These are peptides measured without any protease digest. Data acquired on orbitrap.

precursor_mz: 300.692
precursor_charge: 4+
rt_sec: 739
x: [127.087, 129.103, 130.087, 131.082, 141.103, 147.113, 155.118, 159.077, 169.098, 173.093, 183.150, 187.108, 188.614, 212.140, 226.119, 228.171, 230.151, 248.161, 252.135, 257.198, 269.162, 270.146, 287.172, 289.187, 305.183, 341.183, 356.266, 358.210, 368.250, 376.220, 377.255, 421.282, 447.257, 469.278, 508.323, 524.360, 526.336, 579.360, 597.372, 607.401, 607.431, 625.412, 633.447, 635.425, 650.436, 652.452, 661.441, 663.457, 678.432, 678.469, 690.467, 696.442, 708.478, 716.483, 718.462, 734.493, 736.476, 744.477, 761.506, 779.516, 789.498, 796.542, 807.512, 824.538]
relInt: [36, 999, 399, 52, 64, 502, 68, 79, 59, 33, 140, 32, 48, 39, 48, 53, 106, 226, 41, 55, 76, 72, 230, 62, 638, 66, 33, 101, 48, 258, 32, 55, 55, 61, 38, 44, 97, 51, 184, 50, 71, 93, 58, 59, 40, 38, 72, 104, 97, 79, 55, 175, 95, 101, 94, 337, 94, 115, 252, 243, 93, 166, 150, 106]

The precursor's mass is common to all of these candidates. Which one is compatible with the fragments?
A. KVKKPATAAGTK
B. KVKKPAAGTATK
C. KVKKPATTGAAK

Option A. Matched fragment ions of the b and y series: 11 for A, 5 for B and 7 for C.

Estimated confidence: very strong
Assigned peaks: y1-H2O+ 129.103 | y1-NH3+ 130.087 | y1+ 147.113 | y4++ 188.614 | b2+ 228.171 | y2-H2O+ 230.151 | y2+ 248.161 | int PAT-H2O 252.135 | int PAT 270.146 | y3-H2O+ 287.172 | y3+ 305.183 | int PATA 341.183 | b3+ 356.266 | y4-H2O+ 358.210 | b7-H2O++ 368.250 | y4+ 376.220 | b7++ 377.255 | y5+ 447.257 | b6-NH3+ 635.425 | b6+ 652.452 | b7-NH3+ 736.476 | a8+ 796.542 | b8-NH3+ 807.512 | b8+ 824.538